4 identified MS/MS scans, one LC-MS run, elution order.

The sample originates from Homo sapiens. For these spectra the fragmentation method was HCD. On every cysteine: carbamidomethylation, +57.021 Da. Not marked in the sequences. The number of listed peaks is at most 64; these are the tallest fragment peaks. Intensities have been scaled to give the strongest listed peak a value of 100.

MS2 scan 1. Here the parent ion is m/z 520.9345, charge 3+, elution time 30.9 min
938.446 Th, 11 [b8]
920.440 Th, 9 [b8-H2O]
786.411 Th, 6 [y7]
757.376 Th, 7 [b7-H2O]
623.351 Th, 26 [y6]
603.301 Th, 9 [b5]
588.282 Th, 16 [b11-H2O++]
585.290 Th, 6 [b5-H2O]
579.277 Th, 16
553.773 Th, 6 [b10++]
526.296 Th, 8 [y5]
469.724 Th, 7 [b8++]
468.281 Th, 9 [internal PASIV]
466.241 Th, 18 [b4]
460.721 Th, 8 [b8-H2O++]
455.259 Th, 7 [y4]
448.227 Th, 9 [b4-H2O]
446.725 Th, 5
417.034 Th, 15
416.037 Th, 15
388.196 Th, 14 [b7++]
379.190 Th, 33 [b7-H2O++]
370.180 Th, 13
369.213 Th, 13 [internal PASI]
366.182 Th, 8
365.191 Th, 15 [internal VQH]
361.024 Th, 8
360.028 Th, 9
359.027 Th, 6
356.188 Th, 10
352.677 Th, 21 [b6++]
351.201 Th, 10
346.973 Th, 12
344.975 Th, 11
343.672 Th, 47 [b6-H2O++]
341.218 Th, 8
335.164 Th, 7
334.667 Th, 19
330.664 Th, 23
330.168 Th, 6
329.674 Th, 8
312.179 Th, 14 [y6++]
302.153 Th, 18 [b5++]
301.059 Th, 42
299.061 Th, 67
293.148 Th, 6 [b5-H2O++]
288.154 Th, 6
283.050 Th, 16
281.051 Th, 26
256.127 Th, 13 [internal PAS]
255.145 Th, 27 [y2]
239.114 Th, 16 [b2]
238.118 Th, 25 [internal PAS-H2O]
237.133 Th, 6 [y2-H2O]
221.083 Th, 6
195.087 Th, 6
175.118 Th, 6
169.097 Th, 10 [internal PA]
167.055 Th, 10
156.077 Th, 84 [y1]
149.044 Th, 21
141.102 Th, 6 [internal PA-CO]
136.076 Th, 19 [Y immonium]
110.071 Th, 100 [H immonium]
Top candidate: HTVQHTAYPASIVH, 99%

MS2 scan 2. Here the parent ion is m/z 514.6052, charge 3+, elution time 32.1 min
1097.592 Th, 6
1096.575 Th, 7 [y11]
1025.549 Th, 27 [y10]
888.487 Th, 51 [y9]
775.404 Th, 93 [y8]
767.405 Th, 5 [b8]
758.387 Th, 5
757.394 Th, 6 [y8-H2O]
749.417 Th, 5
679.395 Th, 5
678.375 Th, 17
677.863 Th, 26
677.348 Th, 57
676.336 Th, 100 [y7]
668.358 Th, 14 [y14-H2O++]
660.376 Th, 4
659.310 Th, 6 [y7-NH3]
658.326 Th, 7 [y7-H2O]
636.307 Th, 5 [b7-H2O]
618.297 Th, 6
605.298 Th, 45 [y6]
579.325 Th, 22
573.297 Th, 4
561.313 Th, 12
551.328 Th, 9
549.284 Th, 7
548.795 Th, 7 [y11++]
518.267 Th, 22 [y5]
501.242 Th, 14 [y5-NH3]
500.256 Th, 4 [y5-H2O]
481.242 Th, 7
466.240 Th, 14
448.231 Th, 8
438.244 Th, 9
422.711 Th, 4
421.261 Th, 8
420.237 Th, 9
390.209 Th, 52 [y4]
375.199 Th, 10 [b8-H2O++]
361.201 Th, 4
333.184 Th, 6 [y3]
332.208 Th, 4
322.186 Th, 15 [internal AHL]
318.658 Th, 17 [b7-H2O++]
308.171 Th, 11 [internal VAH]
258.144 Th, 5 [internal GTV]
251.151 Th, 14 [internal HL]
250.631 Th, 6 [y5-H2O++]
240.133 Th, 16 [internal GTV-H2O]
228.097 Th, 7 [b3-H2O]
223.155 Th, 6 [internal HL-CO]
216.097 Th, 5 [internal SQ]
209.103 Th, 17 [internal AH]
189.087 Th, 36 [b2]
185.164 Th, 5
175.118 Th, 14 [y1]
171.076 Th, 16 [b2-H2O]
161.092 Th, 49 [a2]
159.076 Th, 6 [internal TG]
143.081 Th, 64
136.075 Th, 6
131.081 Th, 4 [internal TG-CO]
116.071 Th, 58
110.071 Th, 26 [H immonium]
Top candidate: STGTVAHLVASQGSAR, 99%

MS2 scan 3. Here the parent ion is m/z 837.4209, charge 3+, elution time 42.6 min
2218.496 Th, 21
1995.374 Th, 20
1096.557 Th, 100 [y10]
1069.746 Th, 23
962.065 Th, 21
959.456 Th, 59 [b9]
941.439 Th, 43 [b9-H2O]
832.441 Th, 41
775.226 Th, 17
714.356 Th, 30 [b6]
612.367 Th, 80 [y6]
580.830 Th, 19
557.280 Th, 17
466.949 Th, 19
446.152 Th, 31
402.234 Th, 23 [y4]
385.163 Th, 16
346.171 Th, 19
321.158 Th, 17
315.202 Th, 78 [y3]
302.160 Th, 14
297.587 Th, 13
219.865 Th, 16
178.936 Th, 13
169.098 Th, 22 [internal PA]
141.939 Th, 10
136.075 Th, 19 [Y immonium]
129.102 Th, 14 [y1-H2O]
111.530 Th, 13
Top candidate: AHQTYISASPASTVYTGYPLSPAK, 90%

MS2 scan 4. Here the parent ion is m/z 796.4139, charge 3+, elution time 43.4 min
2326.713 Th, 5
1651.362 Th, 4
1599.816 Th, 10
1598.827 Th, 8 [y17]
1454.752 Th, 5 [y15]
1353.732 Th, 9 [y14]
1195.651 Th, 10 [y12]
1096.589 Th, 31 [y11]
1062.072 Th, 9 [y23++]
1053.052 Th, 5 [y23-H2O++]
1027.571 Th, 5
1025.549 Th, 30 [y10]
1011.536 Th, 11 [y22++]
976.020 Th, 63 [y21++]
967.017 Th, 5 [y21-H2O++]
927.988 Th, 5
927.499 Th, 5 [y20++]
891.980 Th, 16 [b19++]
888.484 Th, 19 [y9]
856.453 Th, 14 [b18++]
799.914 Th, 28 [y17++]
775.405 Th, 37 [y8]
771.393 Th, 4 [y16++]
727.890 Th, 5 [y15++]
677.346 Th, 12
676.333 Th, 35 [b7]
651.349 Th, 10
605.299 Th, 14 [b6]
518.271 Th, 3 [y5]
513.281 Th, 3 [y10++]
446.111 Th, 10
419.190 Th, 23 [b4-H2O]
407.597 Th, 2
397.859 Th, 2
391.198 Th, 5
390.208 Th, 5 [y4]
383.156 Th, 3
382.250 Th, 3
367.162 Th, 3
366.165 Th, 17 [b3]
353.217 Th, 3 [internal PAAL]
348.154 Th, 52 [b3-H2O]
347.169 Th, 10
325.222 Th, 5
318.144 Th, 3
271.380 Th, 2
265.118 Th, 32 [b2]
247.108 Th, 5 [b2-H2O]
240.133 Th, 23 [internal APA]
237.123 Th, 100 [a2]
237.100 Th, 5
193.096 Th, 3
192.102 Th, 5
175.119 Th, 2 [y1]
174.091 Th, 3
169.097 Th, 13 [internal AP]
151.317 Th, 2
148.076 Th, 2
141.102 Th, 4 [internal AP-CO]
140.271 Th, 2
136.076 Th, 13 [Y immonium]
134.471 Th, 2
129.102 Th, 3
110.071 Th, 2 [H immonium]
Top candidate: TYTAPAALGSTGTVAHLVASQGSAR, 99%